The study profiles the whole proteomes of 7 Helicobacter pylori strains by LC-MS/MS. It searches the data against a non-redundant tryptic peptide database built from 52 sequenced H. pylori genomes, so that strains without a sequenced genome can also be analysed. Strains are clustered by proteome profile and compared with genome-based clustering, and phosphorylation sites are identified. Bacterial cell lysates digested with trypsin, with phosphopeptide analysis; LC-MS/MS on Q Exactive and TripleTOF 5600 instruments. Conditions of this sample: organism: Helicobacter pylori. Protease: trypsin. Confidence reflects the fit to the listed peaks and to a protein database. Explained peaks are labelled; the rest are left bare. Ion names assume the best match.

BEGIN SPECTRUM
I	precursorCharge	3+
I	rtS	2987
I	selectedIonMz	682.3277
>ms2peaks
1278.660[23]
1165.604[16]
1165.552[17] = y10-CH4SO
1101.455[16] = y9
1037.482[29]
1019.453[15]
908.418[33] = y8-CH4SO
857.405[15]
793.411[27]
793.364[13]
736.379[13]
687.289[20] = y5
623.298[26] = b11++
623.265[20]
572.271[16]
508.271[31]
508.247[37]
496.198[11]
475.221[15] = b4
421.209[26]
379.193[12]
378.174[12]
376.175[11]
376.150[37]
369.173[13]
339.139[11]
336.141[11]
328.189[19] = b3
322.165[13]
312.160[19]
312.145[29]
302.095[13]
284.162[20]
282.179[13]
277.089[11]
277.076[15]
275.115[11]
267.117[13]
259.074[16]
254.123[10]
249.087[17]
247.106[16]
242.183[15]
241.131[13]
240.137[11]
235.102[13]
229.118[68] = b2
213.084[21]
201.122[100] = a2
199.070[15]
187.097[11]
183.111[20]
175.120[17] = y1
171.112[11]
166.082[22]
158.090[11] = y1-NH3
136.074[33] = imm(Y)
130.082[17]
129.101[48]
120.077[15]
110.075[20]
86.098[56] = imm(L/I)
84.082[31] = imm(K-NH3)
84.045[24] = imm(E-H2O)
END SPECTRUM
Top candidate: DLVM[Oxidation]EVIKEDGIDSYM[Oxidation]R
ID confidence: 90%
Modified residues: oxidation on M4 and oxidation on M16 | Monoisotopic mass: 2043.9493 Da | Intensity explained: 36% | Cleavages seen: 7 of 16 | Neutral mass: 2043.961 Da